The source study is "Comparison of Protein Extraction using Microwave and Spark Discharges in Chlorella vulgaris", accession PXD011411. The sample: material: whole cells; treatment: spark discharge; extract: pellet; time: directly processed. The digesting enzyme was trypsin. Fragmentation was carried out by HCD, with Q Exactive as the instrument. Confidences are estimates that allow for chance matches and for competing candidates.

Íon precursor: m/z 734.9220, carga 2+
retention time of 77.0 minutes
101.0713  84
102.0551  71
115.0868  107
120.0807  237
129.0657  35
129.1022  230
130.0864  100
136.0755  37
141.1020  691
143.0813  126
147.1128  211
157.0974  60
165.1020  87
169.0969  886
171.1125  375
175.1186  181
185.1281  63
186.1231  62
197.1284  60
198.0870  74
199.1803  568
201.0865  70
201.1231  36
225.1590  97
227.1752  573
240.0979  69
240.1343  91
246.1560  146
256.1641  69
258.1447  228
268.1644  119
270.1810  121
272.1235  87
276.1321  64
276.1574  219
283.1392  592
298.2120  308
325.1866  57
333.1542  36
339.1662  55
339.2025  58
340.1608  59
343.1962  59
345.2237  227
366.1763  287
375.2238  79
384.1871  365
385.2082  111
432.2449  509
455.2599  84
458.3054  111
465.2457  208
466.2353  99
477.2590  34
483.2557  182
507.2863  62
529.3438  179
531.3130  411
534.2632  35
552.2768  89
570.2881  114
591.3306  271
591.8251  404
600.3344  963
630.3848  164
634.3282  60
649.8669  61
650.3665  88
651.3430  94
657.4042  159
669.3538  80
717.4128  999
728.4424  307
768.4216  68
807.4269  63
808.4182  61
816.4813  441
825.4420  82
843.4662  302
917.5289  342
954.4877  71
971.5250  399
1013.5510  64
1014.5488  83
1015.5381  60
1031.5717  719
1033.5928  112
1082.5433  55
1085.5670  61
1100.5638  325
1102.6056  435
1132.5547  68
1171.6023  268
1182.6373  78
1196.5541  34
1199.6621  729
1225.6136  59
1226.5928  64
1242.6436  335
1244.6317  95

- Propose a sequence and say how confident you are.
  1. LGVPANTVSVVGVEK | near certain

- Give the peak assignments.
  imm E 102.0551, y1-H2O+ 129.1022, y1-NH3+ 130.0864, internal-PA-CO 141.1020, y1+ 147.1128, internal-GV 157.0974, internal-PA 169.0969, b2+ 171.1125, internal-VP 197.1284, internal-TV 201.1231, internal-VVG 256.1641, y2-H2O+ 258.1447, internal-VPA 268.1644, b3+ 270.1810, y2+ 276.1574, internal-PAN 283.1392, internal-GVPA 325.1866, internal-SVVG 343.1962, y3+ 375.2238, internal-PANT 384.1871, internal-VGVE 385.2082, y4+ 432.2449, internal-PANTV 483.2557, y10-H2O++ 507.2863, y5+ 531.3130, internal-PANTVS 570.2881, y12-H2O++ 591.3306, y12-NH3++ 591.8251, y12++ 600.3344, y6+ 630.3848, y13++ 649.8669, y13++ isotope 650.3665, y7+ 717.4128, y8+ 816.4813, y9+ 917.5289, y10-NH3+ 1014.5488, y10+ 1031.5717, y11+ 1102.6056, y12-NH3+ 1182.6373, y12+ 1199.6621

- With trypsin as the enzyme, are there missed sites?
  None were missed.

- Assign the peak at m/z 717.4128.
  That peak, m/z 717.4128, is y7+: the last 7 residues (SVVGVEK), charge 1+.